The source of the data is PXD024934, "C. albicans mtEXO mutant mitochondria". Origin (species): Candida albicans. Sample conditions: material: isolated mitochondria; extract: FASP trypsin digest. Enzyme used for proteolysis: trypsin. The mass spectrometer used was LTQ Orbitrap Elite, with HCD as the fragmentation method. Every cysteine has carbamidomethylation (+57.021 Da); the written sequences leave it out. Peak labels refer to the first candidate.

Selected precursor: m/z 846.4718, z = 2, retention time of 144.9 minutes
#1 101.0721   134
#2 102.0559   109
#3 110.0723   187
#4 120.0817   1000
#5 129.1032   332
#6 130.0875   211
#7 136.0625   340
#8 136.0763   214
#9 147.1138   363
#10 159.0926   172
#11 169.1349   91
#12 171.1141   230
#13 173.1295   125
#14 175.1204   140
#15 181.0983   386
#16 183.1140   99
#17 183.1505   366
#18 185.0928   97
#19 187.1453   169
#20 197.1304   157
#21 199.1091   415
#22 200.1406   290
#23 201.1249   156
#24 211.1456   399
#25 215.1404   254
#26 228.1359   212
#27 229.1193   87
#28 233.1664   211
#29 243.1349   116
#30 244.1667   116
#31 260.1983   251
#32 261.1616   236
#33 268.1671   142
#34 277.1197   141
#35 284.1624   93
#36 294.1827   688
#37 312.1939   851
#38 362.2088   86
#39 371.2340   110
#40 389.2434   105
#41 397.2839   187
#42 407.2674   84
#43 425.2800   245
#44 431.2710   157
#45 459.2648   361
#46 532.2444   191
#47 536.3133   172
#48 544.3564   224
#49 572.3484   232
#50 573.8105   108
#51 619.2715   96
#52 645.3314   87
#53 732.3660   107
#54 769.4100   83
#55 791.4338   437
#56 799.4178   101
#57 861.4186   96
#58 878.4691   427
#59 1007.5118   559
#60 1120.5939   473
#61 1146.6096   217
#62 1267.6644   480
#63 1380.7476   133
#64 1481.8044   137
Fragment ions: 102.0559: Imm-E | 120.0817: Imm-F | 129.1032: y1-H2O | 130.0875: y1-NH3 | 147.1138: y1 | 171.1141: internal-PT-CO | 181.0983: internal-PT-H2O | 183.1505: a2 | 185.0928: internal-SP | 187.1453: internal-TL-CO | 197.1304: internal-TL-H2O | 199.1091: internal-PT | 211.1456: b2 | 215.1404: internal-TL | 233.1664: internal-LF-CO | 243.1349: internal-IE | 260.1983: y2 | 261.1616: internal-LF | 277.1197: internal-FE | 294.1827: b3-H2O | 312.1939: b3 | 362.2088: internal-TLF | 371.2340: y3-H2O | 389.2434: y3 | 397.2839: a4 | 407.2674: b4-H2O | 425.2800: b4 | 459.2648: internal-PTLF | 532.2444: internal-PSAFE | 536.3133: y4 | 544.3564: a5 | 572.3484: b5 | 645.3314: internal-PSAFEI | 791.4338: y7 | 878.4691: y8 | 1007.5118: y9 | 1120.5939: y10 | 1267.6644: y11 | 1380.7476: y12 | 1481.8044: y13
Candidate: LPTLFIESPSAFEIK 99%
PTMs: none; Formula: C81H126N16O23; Theoretical neutral mass: 1690.9182 Da; Error: +6.4 ppm; Backbone bonds with an ion: 11 of 14; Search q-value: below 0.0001; Stretches of unproven order: L1-P2, P9-A11